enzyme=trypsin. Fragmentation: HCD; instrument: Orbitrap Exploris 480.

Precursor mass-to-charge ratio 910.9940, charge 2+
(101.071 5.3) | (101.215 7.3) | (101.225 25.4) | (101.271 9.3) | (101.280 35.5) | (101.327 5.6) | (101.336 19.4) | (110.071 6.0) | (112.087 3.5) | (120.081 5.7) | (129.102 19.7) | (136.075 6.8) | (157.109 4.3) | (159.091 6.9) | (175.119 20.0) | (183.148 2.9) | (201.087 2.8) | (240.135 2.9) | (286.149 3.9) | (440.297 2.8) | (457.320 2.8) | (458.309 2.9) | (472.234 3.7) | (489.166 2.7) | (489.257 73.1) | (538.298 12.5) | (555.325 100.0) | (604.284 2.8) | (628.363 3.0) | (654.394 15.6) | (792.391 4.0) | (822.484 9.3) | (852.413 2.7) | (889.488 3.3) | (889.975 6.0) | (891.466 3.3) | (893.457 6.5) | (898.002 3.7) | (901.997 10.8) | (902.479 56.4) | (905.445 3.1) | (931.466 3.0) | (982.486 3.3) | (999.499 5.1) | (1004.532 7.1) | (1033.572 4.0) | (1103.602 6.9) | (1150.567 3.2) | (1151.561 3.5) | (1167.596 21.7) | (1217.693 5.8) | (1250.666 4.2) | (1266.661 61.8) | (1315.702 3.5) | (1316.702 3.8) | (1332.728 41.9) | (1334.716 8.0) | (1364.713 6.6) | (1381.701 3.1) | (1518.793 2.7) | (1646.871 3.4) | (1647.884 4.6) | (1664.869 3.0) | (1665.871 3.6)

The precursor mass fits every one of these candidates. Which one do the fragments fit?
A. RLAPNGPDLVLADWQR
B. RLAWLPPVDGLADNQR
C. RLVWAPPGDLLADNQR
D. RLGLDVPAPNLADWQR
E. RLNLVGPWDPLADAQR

RLGLDVPAPNLADWQR, labeled D.

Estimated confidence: 0.99
Interpreted peaks: [(101.071, "Q immonium"), (112.087, "R-NH3 immonium"), (157.109, "y1-H2O"), (159.091, "W immonium"), (175.119, "y1"), (286.149, "y2-NH3"), (440.297, "b4"), (472.234, "y3-NH3"), (489.257, "y3"), (538.298, "b5-NH3"), (555.325, "b5"), (604.284, "y4"), (654.394, "b6"), (822.484, "b8"), (901.997, "precursor-H2O^2"), (902.479, "precursor-NH3^2"), (982.486, "y8-NH3"), (999.499, "y8"), (1033.572, "b10"), (1150.567, "y10-NH3"), (1151.561, "y10-NH3 isotope"), (1167.596, "y10"), (1217.693, "b12"), (1266.661, "y11"), (1315.702, "b13-NH3"), (1316.702, "b13-NH3 isotope"), (1332.728, "b13"), (1381.701, "y12"), (1518.793, "b14"), (1646.871, "b15"), (1647.884, "b15 isotope"), (1664.869, "y15"), (1665.871, "y15 isotope")]